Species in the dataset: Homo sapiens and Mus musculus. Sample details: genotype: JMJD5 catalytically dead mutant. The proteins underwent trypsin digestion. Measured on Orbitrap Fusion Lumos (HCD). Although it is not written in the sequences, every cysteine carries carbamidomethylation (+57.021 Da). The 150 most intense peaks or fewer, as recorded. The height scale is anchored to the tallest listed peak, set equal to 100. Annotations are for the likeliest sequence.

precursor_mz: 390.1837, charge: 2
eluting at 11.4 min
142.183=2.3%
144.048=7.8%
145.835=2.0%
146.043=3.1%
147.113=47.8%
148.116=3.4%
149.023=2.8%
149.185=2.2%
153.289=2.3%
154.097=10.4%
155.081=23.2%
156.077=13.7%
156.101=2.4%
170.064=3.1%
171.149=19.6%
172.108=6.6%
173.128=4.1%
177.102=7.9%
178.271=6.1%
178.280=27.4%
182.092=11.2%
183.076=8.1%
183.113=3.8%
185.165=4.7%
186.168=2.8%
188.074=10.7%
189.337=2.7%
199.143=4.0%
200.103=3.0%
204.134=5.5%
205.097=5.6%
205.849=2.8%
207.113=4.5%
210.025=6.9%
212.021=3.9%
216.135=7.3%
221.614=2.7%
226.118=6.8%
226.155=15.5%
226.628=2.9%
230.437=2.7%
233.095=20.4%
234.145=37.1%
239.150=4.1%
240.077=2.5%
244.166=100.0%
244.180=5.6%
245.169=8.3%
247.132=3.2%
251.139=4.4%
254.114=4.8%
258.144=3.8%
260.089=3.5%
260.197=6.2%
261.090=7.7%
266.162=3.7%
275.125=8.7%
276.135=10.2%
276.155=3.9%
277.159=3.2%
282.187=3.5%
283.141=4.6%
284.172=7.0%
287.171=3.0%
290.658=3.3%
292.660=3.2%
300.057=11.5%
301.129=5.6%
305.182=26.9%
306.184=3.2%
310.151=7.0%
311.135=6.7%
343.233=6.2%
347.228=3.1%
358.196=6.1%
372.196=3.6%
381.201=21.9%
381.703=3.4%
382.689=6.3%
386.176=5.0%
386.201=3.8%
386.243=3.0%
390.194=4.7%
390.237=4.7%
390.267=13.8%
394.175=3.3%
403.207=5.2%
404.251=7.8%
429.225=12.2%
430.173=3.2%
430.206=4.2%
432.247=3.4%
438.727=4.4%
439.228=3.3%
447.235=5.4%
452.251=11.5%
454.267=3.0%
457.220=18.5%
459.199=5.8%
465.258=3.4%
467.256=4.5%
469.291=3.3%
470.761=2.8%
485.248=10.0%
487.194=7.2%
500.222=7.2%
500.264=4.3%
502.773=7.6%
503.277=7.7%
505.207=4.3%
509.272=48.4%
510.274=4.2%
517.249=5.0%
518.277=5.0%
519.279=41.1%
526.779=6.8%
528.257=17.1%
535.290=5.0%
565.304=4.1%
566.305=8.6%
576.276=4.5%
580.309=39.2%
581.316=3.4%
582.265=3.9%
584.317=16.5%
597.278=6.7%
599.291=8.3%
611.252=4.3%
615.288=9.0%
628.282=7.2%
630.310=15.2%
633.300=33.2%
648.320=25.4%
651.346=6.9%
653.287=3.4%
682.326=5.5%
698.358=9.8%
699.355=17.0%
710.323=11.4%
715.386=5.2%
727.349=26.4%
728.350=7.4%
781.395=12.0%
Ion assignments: y1 (147.113) | y2 (244.166) | y4 (432.247) | y5 (519.279) | y6 (648.320) | b2 (261.090) | y2-18 (226.155) | y5-18(2+) (251.139) | y6-18 (630.310) | a2 (233.095) | y1+i (148.116) | y2+i (245.169)
Leading candidate: MESTSPK, 75%
Probably mixed in: QAAGFASK (2+), giving b2 (200.103) | y2 (234.145) | y3 (305.182) | y4 (452.251) | y5 (509.272) | y6 (580.309) | b7 (633.300) | y7 (651.346)